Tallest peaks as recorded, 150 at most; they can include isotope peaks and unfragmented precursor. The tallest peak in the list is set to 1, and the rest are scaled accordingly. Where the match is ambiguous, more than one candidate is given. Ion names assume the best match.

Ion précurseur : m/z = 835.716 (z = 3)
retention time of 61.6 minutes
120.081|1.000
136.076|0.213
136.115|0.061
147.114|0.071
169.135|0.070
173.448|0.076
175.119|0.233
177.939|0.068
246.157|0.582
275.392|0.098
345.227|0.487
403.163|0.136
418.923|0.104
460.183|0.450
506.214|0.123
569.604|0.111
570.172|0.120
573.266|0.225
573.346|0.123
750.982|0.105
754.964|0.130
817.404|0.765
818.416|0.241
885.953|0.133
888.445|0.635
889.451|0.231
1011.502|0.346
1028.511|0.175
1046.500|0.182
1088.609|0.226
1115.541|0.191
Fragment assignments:
  175.119 y1
  246.157 y2
  345.227 y3
  573.346 y5
  817.404 y7
  888.445 y8
  1046.500 y10
  1028.511 y10-H2O
  1115.541 y11-H2O
  403.163 b3-NH3
  460.183 b4-NH3
  573.266 b5-NH3
  120.081 immonium F
  136.076 immonium Y
  889.451 y8 iso1
Candidate: QQYGLMEVEFM[Oxidation]SGTADEDLVAR [low, 50%] / QQYGLM[Oxidation]EVEFMSGTADEDLVAR [low, 40%]
Protein match: Receptor-type tyrosine-protein phosphatase U (PTPRU, Q92729); Residues: 1298-1319; Taxon: Homo sapiens

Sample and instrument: organism=Homo sapiens. The peptides result from digestion with trypsin. Frag. method: HCD.